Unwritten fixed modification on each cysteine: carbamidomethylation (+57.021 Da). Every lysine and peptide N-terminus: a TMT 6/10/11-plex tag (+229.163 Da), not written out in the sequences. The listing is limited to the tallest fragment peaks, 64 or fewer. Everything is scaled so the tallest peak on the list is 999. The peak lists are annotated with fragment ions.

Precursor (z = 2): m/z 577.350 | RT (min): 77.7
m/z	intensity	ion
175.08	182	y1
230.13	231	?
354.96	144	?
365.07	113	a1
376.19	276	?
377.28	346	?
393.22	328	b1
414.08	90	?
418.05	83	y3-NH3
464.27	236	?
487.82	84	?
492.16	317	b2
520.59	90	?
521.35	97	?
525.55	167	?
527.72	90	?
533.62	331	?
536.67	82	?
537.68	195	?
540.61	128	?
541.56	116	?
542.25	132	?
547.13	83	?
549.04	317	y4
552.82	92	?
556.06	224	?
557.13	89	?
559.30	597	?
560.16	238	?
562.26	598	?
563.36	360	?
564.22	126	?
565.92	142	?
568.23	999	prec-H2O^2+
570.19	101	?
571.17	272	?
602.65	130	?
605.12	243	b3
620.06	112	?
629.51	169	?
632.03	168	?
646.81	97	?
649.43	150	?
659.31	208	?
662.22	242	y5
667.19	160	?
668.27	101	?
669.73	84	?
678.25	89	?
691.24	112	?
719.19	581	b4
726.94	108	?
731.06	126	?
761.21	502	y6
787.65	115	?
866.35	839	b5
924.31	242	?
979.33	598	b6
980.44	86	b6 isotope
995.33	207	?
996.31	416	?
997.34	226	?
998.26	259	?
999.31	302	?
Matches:
1. YVLNFLR [almost certain]
Formula: C53[13C]4H89N12[15N]O12; Calculated monoisotopic mass: 1152.6858 Da; Cleavages seen: 6 of 6; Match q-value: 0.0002; Species: Mus musculus; Order taken from the database: none

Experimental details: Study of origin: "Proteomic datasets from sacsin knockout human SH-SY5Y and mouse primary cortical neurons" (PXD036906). Sample source (organism): Mus musculus. Proteins were subjected to digestion with trypsin. Fragmentation = CID. The fragment scans are low resolution (about ±0.5 m/z).